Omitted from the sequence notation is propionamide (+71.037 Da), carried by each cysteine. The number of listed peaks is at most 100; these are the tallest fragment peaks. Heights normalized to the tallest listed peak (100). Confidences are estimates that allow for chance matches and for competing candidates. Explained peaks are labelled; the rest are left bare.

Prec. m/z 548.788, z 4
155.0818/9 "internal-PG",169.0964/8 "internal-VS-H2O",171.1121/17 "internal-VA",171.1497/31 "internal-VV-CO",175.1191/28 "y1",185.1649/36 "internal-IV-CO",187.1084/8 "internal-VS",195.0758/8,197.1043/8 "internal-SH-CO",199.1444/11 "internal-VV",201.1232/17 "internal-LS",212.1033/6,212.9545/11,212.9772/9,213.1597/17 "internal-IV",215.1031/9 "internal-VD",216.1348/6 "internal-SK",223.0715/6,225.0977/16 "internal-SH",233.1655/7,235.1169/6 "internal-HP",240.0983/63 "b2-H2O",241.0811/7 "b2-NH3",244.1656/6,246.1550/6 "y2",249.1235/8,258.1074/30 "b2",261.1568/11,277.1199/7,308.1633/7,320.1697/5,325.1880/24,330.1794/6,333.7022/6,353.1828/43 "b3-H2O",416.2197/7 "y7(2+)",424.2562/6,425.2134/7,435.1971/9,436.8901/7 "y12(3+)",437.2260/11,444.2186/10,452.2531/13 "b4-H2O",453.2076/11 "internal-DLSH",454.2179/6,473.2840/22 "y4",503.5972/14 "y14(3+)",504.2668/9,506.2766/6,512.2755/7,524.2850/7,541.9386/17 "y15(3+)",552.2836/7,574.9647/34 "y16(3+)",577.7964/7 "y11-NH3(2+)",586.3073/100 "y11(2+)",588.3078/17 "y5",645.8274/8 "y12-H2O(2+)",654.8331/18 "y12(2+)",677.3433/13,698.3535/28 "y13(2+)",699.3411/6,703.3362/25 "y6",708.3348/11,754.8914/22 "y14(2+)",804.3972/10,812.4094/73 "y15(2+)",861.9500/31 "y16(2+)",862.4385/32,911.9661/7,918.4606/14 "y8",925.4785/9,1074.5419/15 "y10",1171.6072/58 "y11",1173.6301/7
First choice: EQIVVDLSHPGVSKDDQVAR
Est. probability: 99%
Elemental formula: C93H154N28O33; Share of listed intensity explained: 75%; Bond coverage: 15 of 19; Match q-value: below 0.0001

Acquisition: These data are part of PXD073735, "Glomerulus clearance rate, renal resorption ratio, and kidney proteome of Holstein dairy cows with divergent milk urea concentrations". Species: Bos taurus. Cleavage enzyme: trypsin. Run on Q Exactive HF.